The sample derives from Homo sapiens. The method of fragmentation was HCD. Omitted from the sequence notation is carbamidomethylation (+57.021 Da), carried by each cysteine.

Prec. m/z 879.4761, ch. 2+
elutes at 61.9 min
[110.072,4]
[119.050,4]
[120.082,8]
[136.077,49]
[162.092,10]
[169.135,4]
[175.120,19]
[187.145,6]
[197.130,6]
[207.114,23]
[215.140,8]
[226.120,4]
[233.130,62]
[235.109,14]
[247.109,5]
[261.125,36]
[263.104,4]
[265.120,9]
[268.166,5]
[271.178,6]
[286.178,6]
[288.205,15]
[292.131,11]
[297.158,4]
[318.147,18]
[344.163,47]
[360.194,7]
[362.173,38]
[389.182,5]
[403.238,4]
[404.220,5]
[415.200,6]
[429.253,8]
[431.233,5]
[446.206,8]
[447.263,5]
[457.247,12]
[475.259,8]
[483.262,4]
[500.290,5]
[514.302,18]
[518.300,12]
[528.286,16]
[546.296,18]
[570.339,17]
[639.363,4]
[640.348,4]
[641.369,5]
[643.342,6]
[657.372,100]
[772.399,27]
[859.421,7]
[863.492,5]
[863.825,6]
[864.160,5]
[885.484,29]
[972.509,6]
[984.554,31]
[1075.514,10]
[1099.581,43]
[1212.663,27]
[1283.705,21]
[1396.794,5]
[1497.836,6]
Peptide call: PYTLAIDVLDSPQAVR
P(correct): 0.99
Could also be: none
Formula: C79H128N20O25 | Mass error: +1.0 ppm | Intensity explained: 74% | Precursor neutral mass: 1756.938 Da | Order taken from the database: P1-Y2, P12-V15
Assignments:
[110.072,4] (?)
[119.050,4] (?)
[120.082,8] (?)
[136.077,49] (immonium Y)
[162.092,10] (?)
[169.135,4] (?)
[175.120,19] (y1+)
[187.145,6] (internal TL-CO)
[197.130,6] (internal TL-H2O)
[207.114,23] (?)
[215.140,8] (internal TL)
[226.120,4] (internal PQ)
[233.130,62] (a2+)
[235.109,14] (?)
[247.109,5] (internal YT-H2O)
[261.125,36] (b2+)
[263.104,4] (?)
[265.120,9] (internal YT)
[268.166,5] (internal TLA-H2O)
[271.178,6] (?)
[286.178,6] (internal TLA)
[288.205,15] (?)
[292.131,11] (?)
[297.158,4] (internal PQA)
[318.147,18] (?)
[344.163,47] (b3-H2O+)
[360.194,7] (?)
[362.173,38] (b3+)
[389.182,5] (?)
[403.238,4] (?)
[404.220,5] (?)
[415.200,6] (?)
[429.253,8] (?)
[431.233,5] (?)
[446.206,8] (?)
[447.263,5] (a4+)
[457.247,12] (b4-H2O+)
[475.259,8] (b4+)
[483.262,4] (?)
[500.290,5] (?)
[514.302,18] (?)
[518.300,12] (a5+)
[528.286,16] (b5-H2O+)
[546.296,18] (b5+)
[570.339,17] (y5+)
[639.363,4] (y6-H2O+)
[640.348,4] (y6-NH3+)
[641.369,5] (b6-H2O+)
[643.342,6] (?)
[657.372,100] (y6+)
[772.399,27] (y7+)
[859.421,7] (?)
[863.492,5] (?)
[863.825,6] (?)
[864.160,5] (?)
[885.484,29] (y8+)
[972.509,6] (?)
[984.554,31] (y9+)
[1075.514,10] (?)
[1099.581,43] (y10+)
[1212.663,27] (y11+)
[1283.705,21] (y12+)
[1396.794,5] (y13+)
[1497.836,6] (y14+)